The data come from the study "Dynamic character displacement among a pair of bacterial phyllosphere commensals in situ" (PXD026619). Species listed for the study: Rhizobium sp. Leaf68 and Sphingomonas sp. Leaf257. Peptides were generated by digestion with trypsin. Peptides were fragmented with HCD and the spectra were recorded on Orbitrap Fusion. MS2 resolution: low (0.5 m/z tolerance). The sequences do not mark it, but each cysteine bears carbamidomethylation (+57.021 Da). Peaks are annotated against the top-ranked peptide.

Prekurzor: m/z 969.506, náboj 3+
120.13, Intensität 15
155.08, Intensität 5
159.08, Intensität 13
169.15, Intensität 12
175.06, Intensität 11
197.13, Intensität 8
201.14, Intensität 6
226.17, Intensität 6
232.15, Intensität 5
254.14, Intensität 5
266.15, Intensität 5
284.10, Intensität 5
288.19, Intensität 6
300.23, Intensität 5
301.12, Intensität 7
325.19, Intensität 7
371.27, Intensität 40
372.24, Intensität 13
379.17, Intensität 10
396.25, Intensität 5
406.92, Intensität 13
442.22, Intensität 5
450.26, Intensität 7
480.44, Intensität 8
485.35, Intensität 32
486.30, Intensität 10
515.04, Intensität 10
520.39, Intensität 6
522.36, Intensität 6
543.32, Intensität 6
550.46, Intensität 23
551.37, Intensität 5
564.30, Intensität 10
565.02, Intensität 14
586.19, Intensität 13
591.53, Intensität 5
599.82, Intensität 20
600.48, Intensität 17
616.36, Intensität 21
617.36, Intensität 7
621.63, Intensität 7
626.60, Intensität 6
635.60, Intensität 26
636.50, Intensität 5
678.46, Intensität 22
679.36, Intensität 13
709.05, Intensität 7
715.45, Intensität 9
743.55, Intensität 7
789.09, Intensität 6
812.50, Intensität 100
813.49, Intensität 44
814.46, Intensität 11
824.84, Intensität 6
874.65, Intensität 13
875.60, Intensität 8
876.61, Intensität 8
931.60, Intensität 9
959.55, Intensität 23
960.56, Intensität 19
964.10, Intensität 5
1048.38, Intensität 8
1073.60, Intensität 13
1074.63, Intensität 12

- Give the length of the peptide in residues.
  The peptide has 26 residues.

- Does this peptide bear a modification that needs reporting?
  Modifications to report: none.

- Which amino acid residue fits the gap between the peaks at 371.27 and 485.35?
  The gap amounts to 114.08; the matching residue is asparagine (N) at residue mass 114.04.

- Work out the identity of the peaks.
  175.06: y1, 371.27: y3, 485.35: y4, 616.36: y5, 715.45: y6, 812.50: y7, 406.92: y7^2+, 959.55: y8, 480.44: y8^2+, 1073.60: y9, 201.14: b2, 300.23: b3, 550.46: b5, 678.46: b6, 874.65: b8, 931.60: b9, 515.04: b10^2+, 564.30: b11^2+, 599.82: b12^2+, 635.60: b13^2+, 709.05: b14^2+, 789.09: b15^2+, 626.60: b13-H2O^2+, 522.36: a5, 120.13: imm F, 159.08: imm W, 372.24: y3 isotope, 486.30: y4 isotope, 551.37: b5 isotope, 617.36: y5 isotope, 813.49: y7 isotope, 875.60: b8 isotope

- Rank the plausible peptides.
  {"SLVLHQPVGPVAAFCAWNFPVMNPVR": 0.99}

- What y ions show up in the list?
  y1, y3, y4, y5, y6, y7, y8 and y9.